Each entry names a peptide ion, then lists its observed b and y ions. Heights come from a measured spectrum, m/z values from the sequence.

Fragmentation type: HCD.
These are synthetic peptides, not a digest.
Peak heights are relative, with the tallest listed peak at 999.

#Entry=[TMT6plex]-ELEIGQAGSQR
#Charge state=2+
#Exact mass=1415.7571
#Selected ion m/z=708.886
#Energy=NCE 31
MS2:
601.339/999 (b3)
1058.559/769 (y10)
359.213/759 (b1)
816.432/749 (y8)
714.424/659 (b4)
703.348/649 (y7)
175.119/420 (y1)
899.504/390 (b6)
945.475/380 (y9)
472.297/350 (b2)
970.541/340 (b7)
1242.653/270 (b10)
771.445/250 (b5)
1114.594/230 (b9)
1027.562/160 (b8)
518.268/150 (y5)
447.231/110 (y4)
646.327/100 (y6)
303.178/40 (y2)
//

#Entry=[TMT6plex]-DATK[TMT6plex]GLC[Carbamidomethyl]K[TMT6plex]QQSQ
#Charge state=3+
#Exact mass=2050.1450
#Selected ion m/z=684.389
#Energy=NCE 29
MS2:
345.197/999 (b1)
853.985/890 (y11++)
522.826/563 (b6++)
147.076/436 (y1)
437.774/418 (b4++)
602.842/273 (b7++)
767.942/236 (y9++)
781.471/236 (b8++)
845.500/236 (b9++)
234.108/218 (y2)
1007.514/218 (y6)
466.284/200 (b5++)
847.484/182 (y5)
416.234/164 (b2)
818.466/145 (y10++)
953.045/145 (b11++)
1177.620/145 (y8)
517.282/109 (b3)
909.529/109 (b10++)
1044.645/91 (b6)
//

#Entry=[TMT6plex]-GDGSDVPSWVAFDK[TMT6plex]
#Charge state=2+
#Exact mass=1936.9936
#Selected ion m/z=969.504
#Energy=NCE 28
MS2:
661.299/999 (b5)
376.276/819 (y1)
760.367/619 (b6)
1178.641/519 (y8)
1277.709/410 (y9)
402.219/310 (b2)
1562.732/270 (b13)
709.408/230 (y4)
638.371/130 (y3)
491.303/120 (y2)
1536.790/120 (y12)
1229.600/110 (b10)
1447.706/100 (b12)
944.452/80 (b8)
1300.637/80 (b11)
808.477/70 (y5)
1130.532/70 (b9)
//

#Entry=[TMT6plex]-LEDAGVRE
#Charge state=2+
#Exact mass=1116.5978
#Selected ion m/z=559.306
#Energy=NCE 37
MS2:
531.289/999 (y5)
587.324/889 (b3)
715.382/500 (b5)
485.780/190 (b7++)
814.451/160 (b6)
472.297/150 (b2)
646.315/150 (y6)
775.358/130 (y7)
343.254/120 (b1)
658.361/90 (b4)
148.060/40 (y1)
304.162/40 (y2)
460.251/30 (y4)
//

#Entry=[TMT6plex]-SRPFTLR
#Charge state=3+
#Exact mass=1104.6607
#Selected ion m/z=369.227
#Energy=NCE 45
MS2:
175.119/999 (y1)
633.372/300 (y5)
317.202/290 (b1)
389.251/260 (y3)
536.319/260 (y4)
288.203/170 (y2)
237.155/80 (b2++)
285.682/60 (b3++)
359.216/30 (b4++)
570.356/30 (b3)
473.303/10 (b2)
//

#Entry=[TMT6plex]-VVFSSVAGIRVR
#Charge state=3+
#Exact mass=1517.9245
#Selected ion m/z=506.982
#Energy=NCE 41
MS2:
175.119/999 (y1)
428.307/500 (b2)
749.440/320 (b5)
329.239/250 (b1)
595.854/250 (y11++)
662.407/250 (b4)
274.187/240 (y2)
671.431/230 (y6)
600.394/220 (y5)
575.375/210 (b3)
623.379/160 (b10++)
546.320/130 (y10++)
857.532/120 (y8)
336.219/100 (y6++)
385.753/80 (y7++)
472.785/60 (y9++)
672.914/60 (b11++)
944.564/50 (y9)
848.508/40 (b6)
1091.632/40 (y10)
272.190/30 (y4++)
430.288/30 (y3)
//

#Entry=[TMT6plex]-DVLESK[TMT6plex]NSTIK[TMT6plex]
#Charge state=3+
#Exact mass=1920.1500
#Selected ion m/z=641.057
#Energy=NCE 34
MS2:
345.197/999 (b1)
376.276/939 (y1)
618.390/819 (y7++)
788.987/629 (y10++)
686.392/500 (b4)
739.453/500 (y9++)
682.911/480 (y8++)
716.906/460 (b9++)
444.266/440 (b2)
773.448/400 (b10++)
565.845/380 (b6++)
557.350/350 (b3)
489.360/310 (y2)
622.866/290 (b7++)
666.382/280 (b8++)
677.440/270 (y4)
574.874/230 (y6++)
590.407/230 (y3)
791.482/220 (y5)
//

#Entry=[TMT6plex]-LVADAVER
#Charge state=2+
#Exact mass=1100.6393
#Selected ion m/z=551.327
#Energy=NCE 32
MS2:
474.267/999 (y4)
628.387/949 (b4)
175.119/599 (y1)
699.424/450 (b5)
927.535/360 (b7)
798.492/330 (b6)
759.400/310 (y7)
343.254/280 (b1)
442.323/140 (b2)
660.331/130 (y6)
513.360/70 (b3)
589.294/50 (y5)
304.162/30 (y2)
403.230/20 (y3)
//

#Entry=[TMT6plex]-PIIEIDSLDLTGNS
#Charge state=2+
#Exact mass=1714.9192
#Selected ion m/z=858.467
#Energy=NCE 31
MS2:
1225.688/999 (b9)
682.434/649 (b4)
910.545/629 (b6)
795.518/589 (b5)
997.577/430 (b7)
553.391/360 (b3)
1338.772/270 (b10)
378.162/260 (y4)
440.307/220 (b2)
1110.661/210 (b8)
220.093/170 (y2)
491.246/70 (y5)
277.114/50 (y3)
1439.819/50 (b11)
1496.841/40 (b12)
606.273/20 (y6)
//

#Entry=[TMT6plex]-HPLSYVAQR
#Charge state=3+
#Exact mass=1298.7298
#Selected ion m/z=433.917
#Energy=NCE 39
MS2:
367.229/999 (b1)
723.378/260 (y6)
175.119/170 (y1)
374.215/170 (y3)
473.283/150 (y4)
184.118/80 (b1++)
636.346/80 (y5)
836.462/40 (y7)
232.645/30 (b2++)
303.178/30 (y2)
332.703/30 (b4++)
464.282/30 (b2)
467.261/20 (y8++)
577.366/20 (b3)
664.398/20 (b4)
289.187/10 (b3++)
933.515/10 (y8)
//

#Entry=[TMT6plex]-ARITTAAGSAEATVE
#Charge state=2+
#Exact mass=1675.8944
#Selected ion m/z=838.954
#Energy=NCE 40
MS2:
629.851/999 (b11++)
529.811/549 (b9++)
565.330/440 (b10++)
665.370/250 (b12++)
486.295/170 (b8++)
148.060/100 (y1)
247.129/100 (y2)
1058.616/90 (b9)
1258.695/90 (b11)
1129.653/70 (b10)
457.785/60 (b7++)
715.894/60 (b13++)
971.584/50 (b8)
457.308/40 (b2)
843.525/40 (b6)
914.562/40 (b7)
301.207/30 (b1)
1329.732/20 (b12)
348.177/10 (y3)
//

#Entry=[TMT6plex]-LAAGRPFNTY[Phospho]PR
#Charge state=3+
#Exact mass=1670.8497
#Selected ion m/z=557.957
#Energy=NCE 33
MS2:
349.729/999 (b5++)
700.850/440 (b10++)
974.413/430 (y7)
665.309/310 (y11++)
579.335/270 (b9++)
730.292/210 (y5)
175.119/200 (y1)
343.254/200 (b1)
487.710/190 (y7++)
528.811/190 (b8++)
272.172/180 (y2)
616.249/180 (y4)
749.376/160 (b11++)
485.328/150 (b3)
414.291/120 (b2)
471.790/100 (b7++)
542.350/100 (b4)
629.790/80 (y10++)
877.360/80 (y6)
515.201/70 (y3)
594.271/30 (y9++)
//

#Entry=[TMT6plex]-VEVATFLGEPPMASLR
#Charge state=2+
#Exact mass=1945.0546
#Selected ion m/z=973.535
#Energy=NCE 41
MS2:
771.418/999 (y7)
458.281/599 (b2)
628.387/280 (b4)
557.350/270 (b3)
729.434/240 (b5)
329.239/220 (b1)
175.119/180 (y1)
876.503/180 (b6)
1389.719/140 (y13)
1175.651/130 (b9)
957.482/120 (y9)
989.587/110 (b7)
1046.608/110 (b8)
1617.830/110 (y15)
1318.682/100 (y12)
1488.788/100 (y14)
1217.635/90 (y11)
1070.566/80 (y10)
674.365/50 (y6)
288.203/40 (y2)
375.235/30 (y3)
446.272/30 (y4)
900.461/30 (y8)
577.313/10 (y5)
//